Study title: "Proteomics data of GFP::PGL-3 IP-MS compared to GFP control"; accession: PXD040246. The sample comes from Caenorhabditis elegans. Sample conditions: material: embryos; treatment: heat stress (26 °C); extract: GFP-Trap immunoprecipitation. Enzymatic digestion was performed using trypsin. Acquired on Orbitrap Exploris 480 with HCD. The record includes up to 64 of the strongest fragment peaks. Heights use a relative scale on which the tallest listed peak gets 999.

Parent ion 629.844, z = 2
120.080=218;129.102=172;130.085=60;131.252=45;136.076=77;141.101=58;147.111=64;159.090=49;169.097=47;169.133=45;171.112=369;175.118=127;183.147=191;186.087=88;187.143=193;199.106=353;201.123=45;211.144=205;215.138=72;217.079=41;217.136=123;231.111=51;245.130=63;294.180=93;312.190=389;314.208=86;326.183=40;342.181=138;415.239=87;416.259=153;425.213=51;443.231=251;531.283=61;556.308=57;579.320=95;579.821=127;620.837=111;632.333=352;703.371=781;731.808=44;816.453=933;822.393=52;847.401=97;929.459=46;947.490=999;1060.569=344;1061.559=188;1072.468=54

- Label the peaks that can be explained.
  {"y1": 175.12, "y4": 416.26, "y5": 531.28, "y6": 632.33, "y7": 703.37, "y8": 816.45, "y9": 947.49, "y10": 1060.57, "y11^2+": 579.32, "b2": 199.11, "b3": 312.19, "b4": 443.23, "b5": 556.31, "b3-H2O": 294.18, "b4-H2O": 425.21, "a2": 171.11, "p-H2O^2+": 620.84, "PI-CO internal": 183.15, "PI internal": 211.14, "TD internal": 217.08, "IM-CO internal": 217.14, "IM internal": 245.13, "PIM internal": 342.18, "y11^2+ isotope": 579.82}

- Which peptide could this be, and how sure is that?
  TPIMLATDVAAR, almost certain, 99%

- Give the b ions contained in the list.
  b2, b3, b4 and b5.

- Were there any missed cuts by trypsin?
  No, none.